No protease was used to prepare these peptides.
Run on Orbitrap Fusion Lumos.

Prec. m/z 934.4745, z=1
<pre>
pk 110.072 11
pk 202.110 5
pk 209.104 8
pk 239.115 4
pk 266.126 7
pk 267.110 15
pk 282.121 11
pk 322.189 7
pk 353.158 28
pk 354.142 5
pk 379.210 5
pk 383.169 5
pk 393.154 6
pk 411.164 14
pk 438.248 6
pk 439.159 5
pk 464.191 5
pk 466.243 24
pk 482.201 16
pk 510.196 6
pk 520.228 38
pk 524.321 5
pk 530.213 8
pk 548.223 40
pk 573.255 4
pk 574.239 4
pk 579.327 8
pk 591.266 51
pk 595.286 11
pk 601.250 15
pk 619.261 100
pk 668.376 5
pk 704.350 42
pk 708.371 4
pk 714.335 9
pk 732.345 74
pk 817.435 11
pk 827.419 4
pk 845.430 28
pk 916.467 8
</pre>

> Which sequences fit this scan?
HESGHAIIA
Estimated probability: 0.99

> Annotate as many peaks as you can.
110.072	immonium H
209.104	internal HA
239.115	a2
266.126	internal GHA
267.110	b2
282.121	internal SGH
322.189	internal HAI
353.158	internal SGHA
354.142	b3
379.210	internal GHAI
383.169	a4
393.154	b4-H2O
411.164	b4
520.228	a5
524.321	y5
530.213	b5-H2O
548.223	b5
591.266	a6
601.250	b6-H2O
619.261	b6
668.376	y7
704.350	a7
714.335	b7-H2O
732.345	b7
817.435	a8
827.419	b8-H2O
845.430	b8
916.467	precursor-H2O

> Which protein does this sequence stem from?
ATP-dependent zinc metalloprotease YME1L1 (YME1L1, Q96TA2), residues 599 to 607.

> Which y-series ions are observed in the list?
y5 and y7.

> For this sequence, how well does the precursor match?
That is an error of +0.4 ppm, since the calculated m/z is 934.4741.